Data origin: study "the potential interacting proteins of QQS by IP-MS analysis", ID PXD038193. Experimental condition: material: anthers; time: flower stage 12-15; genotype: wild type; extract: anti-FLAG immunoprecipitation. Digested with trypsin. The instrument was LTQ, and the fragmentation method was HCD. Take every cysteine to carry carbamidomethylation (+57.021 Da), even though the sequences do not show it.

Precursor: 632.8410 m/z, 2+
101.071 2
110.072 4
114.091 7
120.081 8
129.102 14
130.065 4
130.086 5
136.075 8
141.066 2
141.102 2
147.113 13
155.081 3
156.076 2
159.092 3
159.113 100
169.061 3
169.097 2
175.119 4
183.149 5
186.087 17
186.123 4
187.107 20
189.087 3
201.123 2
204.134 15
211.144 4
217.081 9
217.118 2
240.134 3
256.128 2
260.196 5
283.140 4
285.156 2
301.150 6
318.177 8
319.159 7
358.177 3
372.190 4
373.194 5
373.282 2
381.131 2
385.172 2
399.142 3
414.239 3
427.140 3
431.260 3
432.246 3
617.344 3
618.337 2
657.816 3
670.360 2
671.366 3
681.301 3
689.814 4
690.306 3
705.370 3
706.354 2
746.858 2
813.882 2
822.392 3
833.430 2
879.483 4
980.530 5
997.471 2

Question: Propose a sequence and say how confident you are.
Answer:
#1 ANVTYDDILLK	99%

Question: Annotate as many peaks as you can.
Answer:
129.102,y1-18
130.086,y1-17
136.075,Y immonium
147.113,y1
169.061,b2-17
186.087,b2
260.196,y2
285.156,b3
373.282,y3
879.483,y7
980.530,y8

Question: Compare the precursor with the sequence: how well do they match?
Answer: We calculate m/z 632.8428, so the error is -2.9 ppm.

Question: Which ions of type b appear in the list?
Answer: b2 and b3.

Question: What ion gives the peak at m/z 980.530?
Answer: At m/z 980.530: y8, corresponding to the last 8 residues (TYDDILLK), charge 1+.